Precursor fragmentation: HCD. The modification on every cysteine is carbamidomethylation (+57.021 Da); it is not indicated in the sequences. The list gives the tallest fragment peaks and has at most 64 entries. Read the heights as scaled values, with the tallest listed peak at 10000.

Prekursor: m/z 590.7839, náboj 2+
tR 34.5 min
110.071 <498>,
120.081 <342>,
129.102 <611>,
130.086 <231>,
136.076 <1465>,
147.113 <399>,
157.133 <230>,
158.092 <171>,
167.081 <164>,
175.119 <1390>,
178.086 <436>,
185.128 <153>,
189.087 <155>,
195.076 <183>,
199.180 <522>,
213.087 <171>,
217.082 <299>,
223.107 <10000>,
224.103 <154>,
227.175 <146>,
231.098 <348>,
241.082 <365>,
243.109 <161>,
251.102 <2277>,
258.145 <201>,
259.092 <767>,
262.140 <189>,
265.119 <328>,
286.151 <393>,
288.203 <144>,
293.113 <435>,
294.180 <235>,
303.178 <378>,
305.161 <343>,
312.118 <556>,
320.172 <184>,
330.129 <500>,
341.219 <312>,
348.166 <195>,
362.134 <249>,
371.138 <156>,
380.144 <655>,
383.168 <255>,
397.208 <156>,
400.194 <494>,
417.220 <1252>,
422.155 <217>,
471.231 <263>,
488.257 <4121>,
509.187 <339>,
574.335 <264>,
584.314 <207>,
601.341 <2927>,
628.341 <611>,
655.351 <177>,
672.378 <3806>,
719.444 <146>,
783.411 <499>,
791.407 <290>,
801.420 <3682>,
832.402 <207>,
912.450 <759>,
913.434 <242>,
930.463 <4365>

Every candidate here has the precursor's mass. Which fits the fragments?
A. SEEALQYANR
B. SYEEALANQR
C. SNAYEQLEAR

Answer: B, SYEEALANQR. b and y ion matches: 2 for A, 11 for B and 1 for C.

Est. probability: 99%
Explained peaks: 136.076 -> imm Y | 157.133 -> internal-AL-CO | 158.092 -> y1-NH3 | 175.119 -> y1 | 185.128 -> internal-AL | 223.107 -> a2 | 231.098 -> internal-EE-CO | 241.082 -> internal-EE-H2O | 243.109 -> internal-NQ | 251.102 -> b2 | 259.092 -> internal-EE | 265.119 -> internal-YE-CO | 286.151 -> y2-NH3 | 293.113 -> internal-YE | 303.178 -> y2 | 312.118 -> internal-EEA-H2O | 330.129 -> internal-EEA | 362.134 -> b3-H2O | 380.144 -> b3 | 400.194 -> y3-NH3 | 417.220 -> y3 | 422.155 -> internal-YEE | 471.231 -> y4-NH3 | 488.257 -> y4 | 509.187 -> b4 | 584.314 -> y5-NH3 | 601.341 -> y5 | 655.351 -> y6-NH3 | 672.378 -> y6 | 783.411 -> y7-H2O | 801.420 -> y7 | 912.450 -> y8-H2O | 913.434 -> y8-NH3 | 930.463 -> y8